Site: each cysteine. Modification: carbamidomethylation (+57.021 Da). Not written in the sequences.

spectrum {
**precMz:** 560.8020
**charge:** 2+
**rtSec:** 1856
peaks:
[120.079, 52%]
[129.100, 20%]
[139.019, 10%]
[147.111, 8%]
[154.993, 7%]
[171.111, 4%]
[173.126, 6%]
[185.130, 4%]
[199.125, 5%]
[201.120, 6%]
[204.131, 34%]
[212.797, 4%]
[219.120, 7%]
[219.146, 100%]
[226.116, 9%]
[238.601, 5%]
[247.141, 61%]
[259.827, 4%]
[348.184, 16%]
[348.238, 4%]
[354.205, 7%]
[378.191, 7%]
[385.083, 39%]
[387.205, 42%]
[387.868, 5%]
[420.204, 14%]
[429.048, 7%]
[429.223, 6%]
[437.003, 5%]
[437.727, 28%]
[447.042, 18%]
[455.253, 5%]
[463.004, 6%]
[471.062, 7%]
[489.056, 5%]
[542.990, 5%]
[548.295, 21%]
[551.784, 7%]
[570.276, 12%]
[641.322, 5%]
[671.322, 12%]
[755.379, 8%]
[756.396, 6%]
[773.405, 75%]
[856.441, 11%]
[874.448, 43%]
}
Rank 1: FVTPQKTDGK
Estimated probability: 99%
Modifications: none
Elemental formula: C50H81N13O16
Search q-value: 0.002
Order taken from the database: F1-V2, P4-Q5, T7-D8
Peaks accounted for:
120.079 immonium F
129.100 y(1)-18
147.111 y(1)
173.126 VT-28 internal
201.120 VT internal
204.131 y(2)
219.146 a(2)
226.116 PQ internal
247.141 b(2)
348.184 b(3)
387.205 y(7)^2+
420.204 y(4)
437.727 y(8)^2+
455.253 TPQK internal
548.295 y(5)
551.784 parent-18^2+
570.276 PQKTD internal
773.405 y(7)
856.441 y(8)-18
874.448 y(8)

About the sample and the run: Conditions of this sample: organism: Nicotiana benthamiana. Proteins were subjected to digestion with trypsin. These are HCD spectra acquired on Orbitrap Exploris 480.